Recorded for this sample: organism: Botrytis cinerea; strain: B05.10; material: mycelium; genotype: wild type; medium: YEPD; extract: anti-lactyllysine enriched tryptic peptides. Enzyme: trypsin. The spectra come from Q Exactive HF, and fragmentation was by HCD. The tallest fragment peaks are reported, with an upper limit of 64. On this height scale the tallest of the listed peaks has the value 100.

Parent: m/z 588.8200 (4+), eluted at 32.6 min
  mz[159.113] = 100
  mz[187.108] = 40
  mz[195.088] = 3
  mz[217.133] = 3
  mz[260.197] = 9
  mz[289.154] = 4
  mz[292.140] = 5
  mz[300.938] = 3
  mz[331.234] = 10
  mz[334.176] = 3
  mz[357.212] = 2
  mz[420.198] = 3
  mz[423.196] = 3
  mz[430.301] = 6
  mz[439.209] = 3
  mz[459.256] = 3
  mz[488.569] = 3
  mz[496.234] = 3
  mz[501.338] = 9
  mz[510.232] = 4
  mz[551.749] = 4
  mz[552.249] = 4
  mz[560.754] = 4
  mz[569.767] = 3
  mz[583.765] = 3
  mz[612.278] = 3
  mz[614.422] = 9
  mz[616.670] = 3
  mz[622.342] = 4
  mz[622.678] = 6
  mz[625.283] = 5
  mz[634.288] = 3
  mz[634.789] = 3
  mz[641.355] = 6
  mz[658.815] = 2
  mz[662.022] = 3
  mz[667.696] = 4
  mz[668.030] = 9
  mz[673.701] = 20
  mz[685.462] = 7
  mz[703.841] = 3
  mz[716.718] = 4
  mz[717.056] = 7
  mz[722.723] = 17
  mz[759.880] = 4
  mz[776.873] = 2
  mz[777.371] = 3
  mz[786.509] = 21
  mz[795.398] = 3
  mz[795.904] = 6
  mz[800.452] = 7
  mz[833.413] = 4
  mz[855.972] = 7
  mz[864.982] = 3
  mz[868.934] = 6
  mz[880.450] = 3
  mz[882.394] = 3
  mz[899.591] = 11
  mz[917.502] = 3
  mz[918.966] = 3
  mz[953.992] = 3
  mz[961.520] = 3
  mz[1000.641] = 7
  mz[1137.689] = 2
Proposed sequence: SVFPGHQGGPHNHTITALAVALK
Confidence: 0.99
PTMs: none
Cleavages seen: 15 of 22
Neutral mass: 2351.251 Da
Residues whose order the peaks leave open: S1-V2, H6-Q7, G8-N12, L22-K23
Fragment annotation:
159.113 → a2
187.108 → b2
786.509 → y8
673.701 → y20+++
722.723 → y21+++
899.591 → y9
331.234 → y3
260.197 → y2
501.338 → y5
614.422 → y6
1000.641 → y10
800.452 → y16++
685.462 → y7
855.972 → y17-NH3++
622.678 → y18+++ M+1
641.355 → y19+++
430.301 → y4
292.140 → PGH internal
622.342 → y18+++
420.198 → PGHQ internal
334.176 → b3
195.088 → GH internal
439.209 → FPGH internal
961.520 → y19++
357.212 → TALA internal
1137.689 → y11